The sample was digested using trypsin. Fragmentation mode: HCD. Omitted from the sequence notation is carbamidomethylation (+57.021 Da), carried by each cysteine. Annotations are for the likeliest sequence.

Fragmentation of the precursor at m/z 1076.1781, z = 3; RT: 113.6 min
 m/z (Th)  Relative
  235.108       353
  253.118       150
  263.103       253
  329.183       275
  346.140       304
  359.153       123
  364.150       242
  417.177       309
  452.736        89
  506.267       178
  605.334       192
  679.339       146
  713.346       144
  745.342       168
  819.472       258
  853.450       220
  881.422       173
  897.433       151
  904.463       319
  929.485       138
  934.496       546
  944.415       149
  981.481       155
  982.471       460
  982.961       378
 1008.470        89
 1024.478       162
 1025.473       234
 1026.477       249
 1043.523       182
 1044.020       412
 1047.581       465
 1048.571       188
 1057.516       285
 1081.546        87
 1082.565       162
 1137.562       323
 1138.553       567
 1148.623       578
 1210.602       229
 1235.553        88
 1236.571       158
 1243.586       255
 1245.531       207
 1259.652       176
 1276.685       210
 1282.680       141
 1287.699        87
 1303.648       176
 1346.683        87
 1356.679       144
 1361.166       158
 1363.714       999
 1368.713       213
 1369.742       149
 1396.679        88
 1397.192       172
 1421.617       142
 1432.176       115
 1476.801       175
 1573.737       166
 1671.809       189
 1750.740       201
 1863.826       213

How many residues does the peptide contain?
29 amino acid residues.

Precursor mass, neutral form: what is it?
3225.512 Da, obtained as 3 × (m/z − 1.00728).

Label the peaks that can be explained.
y4 506.267
y5 605.334
y7 819.472
y8 934.496
y9 1047.581
y10 1148.623
y11 1276.685
y12 1363.714
y13 1476.801
y22 2+ 1210.602
y23 2+ 1303.648
y24 2+ 1361.166
y25 2+ 1396.679
b2 263.103
b3 364.150
b11 1235.553
b13 1421.617
b16 1750.740
b17 1863.826
y11-NH3 1259.652
y12-NH3 1346.683
b3-H2O 346.140
b4-H2O 417.177
a2 235.108
internal ISQ 329.183
y25 2+ isotope 1397.192

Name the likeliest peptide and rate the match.
#1 N(+0.98)FTAADWGQSRDAEEAISQTIDTIVDMIK: 99%

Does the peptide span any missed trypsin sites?
Missed cleavage count: 1; located after R11.

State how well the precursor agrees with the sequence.
Compared with the calculated m/z (1076.1785), the error amounts to -0.3 ppm.

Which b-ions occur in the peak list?
b2, b3, b11, b13, b16 and b17.

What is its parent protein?
Collagen alpha-1(VI) chain (COL6A1, P12109), residues 212 to 240.